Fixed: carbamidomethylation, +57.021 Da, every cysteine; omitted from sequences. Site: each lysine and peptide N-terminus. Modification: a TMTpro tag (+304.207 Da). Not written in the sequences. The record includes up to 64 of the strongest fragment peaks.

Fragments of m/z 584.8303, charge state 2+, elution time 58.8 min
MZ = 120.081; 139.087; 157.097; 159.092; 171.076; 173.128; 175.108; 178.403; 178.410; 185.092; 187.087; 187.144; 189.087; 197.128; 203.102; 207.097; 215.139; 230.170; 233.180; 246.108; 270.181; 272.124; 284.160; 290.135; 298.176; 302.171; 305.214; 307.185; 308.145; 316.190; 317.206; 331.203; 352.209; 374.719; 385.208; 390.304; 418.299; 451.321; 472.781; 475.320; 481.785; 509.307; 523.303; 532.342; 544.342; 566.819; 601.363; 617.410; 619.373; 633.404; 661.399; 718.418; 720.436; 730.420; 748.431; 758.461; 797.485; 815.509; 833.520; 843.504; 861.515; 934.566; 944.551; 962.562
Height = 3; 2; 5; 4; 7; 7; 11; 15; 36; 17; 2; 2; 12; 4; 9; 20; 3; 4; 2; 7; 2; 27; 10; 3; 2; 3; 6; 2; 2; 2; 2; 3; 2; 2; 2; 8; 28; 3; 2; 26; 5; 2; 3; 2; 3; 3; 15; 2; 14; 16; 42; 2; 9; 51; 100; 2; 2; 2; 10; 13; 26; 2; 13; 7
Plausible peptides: {"IGWSLTTS": "99%"}
Modified residues: only the fixed ones
Molecular formula: C47[13C]7H86N10[15N]2O16
Error: +0.0 ppm
Intensity explained: 70%
Bonds covered: 6 of 7
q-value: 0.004
Measured neutral mass: 1167.646 Da
Specificity: one end was not made by the enzyme
Residues the ladder does not order: T7-S8
Identified fragments: b4 748.43, b4-H2O 730.42, b3 661.40, b1 418.30, b2 475.32, b5 861.52, y2 207.10, internal TT-H2O 185.09, a3 633.40, b5-H2O 843.50, b6-H2O 944.55, y2-H2O 189.09, internal TT-CO 175.11, a5 833.52, internal SLT-H2O 284.16, internal TT 203.10, a4 720.44, a1 390.30, b6 962.56, whole tag 305.21, immonium W 159.09, internal LT-H2O 197.13, y3-H2O 290.14, internal LT 215.14, internal SLT 302.17, y3 308.15, internal LT-CO 187.14, a6 934.57

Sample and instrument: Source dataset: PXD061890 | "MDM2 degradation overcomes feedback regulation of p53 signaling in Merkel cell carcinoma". The specimen is from Homo sapiens. The proteins were cleaved with trypsin. Fragmentation was carried out by HCD, with Orbitrap Fusion Lumos as the instrument.